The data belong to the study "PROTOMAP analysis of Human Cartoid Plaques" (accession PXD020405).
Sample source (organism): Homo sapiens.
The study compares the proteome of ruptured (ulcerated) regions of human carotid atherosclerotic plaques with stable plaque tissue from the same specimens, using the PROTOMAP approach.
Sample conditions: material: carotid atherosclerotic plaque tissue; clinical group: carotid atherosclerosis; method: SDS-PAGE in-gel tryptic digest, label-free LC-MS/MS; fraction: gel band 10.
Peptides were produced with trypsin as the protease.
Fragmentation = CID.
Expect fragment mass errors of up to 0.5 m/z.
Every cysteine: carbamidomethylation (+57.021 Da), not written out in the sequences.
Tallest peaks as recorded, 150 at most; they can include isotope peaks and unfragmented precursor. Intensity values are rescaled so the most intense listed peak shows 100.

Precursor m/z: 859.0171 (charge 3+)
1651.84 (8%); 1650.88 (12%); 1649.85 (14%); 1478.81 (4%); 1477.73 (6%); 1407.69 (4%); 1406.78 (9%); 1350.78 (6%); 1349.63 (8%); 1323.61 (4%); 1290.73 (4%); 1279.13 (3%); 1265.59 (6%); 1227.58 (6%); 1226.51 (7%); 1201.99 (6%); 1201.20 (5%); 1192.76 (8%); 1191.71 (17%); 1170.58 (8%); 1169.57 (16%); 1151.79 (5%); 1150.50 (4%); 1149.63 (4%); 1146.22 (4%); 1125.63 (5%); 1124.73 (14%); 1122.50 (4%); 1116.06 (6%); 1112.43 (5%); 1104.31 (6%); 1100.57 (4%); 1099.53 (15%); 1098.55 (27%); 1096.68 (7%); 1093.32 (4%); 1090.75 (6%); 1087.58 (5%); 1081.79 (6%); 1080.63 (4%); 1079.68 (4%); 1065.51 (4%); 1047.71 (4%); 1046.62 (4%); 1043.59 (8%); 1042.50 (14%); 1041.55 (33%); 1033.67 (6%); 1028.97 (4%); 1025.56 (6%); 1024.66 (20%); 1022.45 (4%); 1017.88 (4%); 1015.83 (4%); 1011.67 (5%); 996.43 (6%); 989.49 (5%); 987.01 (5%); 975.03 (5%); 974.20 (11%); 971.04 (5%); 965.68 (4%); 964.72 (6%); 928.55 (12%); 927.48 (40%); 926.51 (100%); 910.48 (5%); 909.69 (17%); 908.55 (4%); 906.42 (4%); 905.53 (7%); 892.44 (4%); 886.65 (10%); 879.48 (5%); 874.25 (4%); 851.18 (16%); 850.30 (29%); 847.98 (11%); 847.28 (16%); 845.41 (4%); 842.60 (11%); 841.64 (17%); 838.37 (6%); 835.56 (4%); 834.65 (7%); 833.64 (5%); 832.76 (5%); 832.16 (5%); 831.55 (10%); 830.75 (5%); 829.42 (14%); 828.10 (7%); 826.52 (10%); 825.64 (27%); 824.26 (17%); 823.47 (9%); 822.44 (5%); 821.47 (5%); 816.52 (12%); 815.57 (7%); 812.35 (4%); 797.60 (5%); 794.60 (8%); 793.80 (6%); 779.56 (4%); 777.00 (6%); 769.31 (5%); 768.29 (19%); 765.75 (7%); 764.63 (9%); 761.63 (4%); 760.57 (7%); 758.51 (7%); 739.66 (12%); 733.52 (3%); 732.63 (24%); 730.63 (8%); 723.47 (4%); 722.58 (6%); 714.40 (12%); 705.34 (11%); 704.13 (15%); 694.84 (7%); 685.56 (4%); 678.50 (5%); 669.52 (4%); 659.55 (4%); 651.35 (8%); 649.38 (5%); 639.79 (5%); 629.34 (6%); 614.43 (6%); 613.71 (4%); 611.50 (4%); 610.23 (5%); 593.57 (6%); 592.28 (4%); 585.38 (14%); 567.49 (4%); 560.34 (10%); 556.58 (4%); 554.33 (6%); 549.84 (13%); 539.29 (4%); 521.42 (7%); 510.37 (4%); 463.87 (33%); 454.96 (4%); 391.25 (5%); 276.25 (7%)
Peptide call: unknown
Neutral mass: 2574.029 Da